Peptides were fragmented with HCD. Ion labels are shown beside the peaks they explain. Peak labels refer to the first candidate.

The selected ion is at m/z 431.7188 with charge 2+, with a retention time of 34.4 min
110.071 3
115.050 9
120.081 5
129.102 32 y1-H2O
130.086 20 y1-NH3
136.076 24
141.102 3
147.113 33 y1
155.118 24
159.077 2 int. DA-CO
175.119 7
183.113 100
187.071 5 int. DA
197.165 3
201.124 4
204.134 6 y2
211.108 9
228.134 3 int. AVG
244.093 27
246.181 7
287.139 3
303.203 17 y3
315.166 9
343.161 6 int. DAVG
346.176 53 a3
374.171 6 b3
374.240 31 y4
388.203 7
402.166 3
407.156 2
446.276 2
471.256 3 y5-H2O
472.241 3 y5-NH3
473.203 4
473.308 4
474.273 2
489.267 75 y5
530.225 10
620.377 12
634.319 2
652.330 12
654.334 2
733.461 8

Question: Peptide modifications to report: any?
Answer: No, none to report.

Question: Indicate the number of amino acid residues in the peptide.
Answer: Peptide length = 8 residues.

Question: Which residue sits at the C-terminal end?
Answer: Lysine (K)

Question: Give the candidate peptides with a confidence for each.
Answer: ELMDAVGK
Assignment confidence: very likely

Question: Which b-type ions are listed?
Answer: b3.